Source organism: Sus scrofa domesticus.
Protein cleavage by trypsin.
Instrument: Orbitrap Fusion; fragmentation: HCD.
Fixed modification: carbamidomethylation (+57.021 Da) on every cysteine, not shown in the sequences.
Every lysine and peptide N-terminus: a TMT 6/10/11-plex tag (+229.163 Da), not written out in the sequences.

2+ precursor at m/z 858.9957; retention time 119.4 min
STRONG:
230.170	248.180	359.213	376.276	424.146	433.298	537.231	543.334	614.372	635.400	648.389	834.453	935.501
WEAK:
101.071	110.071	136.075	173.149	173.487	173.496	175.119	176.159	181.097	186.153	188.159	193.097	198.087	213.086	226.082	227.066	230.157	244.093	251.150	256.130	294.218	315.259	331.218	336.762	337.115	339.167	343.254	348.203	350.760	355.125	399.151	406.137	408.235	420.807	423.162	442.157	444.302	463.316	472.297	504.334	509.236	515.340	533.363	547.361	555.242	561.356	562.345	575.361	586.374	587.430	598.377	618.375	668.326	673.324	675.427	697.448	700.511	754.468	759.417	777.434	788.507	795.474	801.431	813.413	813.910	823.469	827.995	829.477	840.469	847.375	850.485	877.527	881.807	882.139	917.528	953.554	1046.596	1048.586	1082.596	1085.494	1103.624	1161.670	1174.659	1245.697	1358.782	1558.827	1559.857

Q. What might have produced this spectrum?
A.
* EIAAPELEPLHLR (0.99)

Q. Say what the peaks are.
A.
m/z 230.17: intact tag
m/z 359.21: b1
m/z 614.37: b4
m/z 543.33: b3
m/z 635.40: y5
m/z 1103.62: y9
m/z 472.30: b2
m/z 175.12: y1
m/z 1245.70: y11
m/z 110.07: Imm-H
m/z 331.22: a1
m/z 840.47: b6
m/z 1174.66: y10
m/z 1082.60: b8
m/z 877.53: y7
m/z 444.30: a2
m/z 618.38: y5-NH3
m/z 850.49: parent-NH3^2+
m/z 408.24: y3-NH3
m/z 1358.78: y12
m/z 515.34: a3
m/z 953.55: b7
m/z 586.37: a4
m/z 348.20: internal-PLH